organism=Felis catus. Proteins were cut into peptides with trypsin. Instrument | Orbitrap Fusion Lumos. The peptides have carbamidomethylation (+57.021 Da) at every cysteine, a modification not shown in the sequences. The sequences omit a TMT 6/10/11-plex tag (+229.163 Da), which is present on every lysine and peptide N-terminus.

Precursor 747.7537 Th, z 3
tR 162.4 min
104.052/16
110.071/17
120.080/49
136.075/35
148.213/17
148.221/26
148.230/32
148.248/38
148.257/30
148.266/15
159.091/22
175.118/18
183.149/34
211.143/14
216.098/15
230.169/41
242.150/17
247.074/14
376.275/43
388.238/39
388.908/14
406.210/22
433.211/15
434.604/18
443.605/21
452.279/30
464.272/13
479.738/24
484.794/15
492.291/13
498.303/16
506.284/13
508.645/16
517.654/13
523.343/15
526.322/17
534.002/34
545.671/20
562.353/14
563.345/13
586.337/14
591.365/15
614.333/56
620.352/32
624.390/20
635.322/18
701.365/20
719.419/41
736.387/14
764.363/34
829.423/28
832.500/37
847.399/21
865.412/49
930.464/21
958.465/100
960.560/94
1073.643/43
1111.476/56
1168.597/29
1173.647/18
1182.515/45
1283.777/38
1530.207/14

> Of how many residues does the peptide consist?
Number of residues: 18.

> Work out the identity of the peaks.
175.118 -> y1 +R, 492.291 -> y4 +AFV, 620.352 -> y5 +Q, 719.419 -> y6 +V, 832.500 -> y7 +L, 960.560 -> y8 +Q, 1073.643 -> y9 +I, 1283.777 -> y11 +PL, 388.238 -> b2 +AS, 614.333 -> b4 +PE, 701.365 -> b5 +S, 829.423 -> b6 +Q, 958.465 -> b7 +E, 1168.597 -> b9 +PL, 586.337 -> a4, 930.464 -> a7, 120.080 -> Imm-F, 230.169 -> cleaved tag

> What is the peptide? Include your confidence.
ASPESQEPLIQLVQAFVR
Conf.: almost certain, 99%

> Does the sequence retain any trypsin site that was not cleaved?
Missed sites: 0.

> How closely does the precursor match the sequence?
Calculated m/z: 747.7529; error: +1.1 ppm.

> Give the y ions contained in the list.
y1, y4, y5, y6, y7, y8, y9 and y11.